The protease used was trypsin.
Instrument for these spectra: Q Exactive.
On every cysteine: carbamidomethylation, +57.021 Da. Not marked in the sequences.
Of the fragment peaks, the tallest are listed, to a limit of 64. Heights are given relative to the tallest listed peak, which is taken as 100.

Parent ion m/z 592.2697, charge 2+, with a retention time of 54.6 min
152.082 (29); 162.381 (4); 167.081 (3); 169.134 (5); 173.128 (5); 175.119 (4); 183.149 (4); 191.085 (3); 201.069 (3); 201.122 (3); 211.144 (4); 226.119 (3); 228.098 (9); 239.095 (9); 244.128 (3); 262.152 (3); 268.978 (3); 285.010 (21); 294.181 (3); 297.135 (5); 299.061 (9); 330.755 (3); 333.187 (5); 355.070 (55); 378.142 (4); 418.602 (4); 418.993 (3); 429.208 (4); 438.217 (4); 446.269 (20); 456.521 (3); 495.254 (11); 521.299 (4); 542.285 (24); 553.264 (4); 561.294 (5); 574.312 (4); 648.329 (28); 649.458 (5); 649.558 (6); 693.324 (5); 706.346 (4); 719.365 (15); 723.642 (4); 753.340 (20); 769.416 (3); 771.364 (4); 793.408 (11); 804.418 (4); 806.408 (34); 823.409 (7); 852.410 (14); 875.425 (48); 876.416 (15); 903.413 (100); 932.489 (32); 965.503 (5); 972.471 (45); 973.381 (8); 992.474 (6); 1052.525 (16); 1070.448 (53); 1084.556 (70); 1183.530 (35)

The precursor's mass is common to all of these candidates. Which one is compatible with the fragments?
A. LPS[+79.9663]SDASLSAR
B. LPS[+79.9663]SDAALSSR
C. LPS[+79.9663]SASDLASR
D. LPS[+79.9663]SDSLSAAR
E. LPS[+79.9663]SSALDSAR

C, LPS[+79.9663]SASDLASR. Match counts for b and y ions: 9 for A, 8 for B, 12 for C, 7 for D and 9 for E.

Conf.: 98%
Annotated peaks: y1 = 175.119, y2 = 262.152, y3 = 333.187, y4 = 446.269, y5 = 561.294, y6 = 648.329, y7 = 719.365, y8 = 806.408, y9 = 973.381, y10 = 1070.448, b2 = 211.144, b3 = 378.142, y9-H3PO4 = 875.425, y9-H3PO4(2+) = 438.217, y10-H3PO4 = 972.471, a2 = 183.149, prec = 1183.530